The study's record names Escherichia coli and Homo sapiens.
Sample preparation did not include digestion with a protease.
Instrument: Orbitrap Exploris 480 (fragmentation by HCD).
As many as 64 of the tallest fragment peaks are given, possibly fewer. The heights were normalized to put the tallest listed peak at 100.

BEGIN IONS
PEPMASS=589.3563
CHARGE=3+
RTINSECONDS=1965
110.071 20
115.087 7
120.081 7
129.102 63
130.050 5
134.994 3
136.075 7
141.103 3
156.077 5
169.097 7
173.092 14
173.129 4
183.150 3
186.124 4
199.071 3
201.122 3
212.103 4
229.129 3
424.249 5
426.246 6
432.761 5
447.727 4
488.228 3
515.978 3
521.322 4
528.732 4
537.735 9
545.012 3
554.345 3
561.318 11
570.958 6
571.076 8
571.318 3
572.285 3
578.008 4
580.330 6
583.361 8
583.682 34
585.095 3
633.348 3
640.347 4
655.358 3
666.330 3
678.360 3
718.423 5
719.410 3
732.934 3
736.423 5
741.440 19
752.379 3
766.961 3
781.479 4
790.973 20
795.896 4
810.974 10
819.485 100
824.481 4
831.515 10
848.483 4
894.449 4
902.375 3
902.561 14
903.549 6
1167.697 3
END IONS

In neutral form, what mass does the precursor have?
Applying (m/z − 1.00728) × 3 yields 1765.047 Da.

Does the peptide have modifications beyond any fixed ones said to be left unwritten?
Negative.

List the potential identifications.
#1 KGVGTRHKALIRIMVS: 99%

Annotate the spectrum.
110.07 -> imm. H | 169.10 -> b(2)-NH3 | 186.12 -> b(2) | 424.25 -> b(8)-NH3++ | 432.76 -> b(8)++ | 583.36 -> precursor-H2O+++ | 583.68 -> precursor-NH3+++ | 718.42 -> y(6) | 732.93 -> y(13)-NH3++ | 736.42 -> b(7) | 741.44 -> y(13)++ | 781.48 -> b(14)++ | 790.97 -> y(14)++ | 810.97 -> y(15)-NH3++ | 819.49 -> y(15)++ | 831.52 -> y(7) | 902.56 -> y(8) | 1167.70 -> y(10)

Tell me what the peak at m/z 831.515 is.
m/z 831.515 = y(7); the last 7 residues (LIRIMVS), charge 1+.

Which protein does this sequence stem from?
Annexin A1 (ANXA1, P04083, Homo sapiens), residues 287 to 302.

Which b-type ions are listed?
b2, b7, b8 and b14.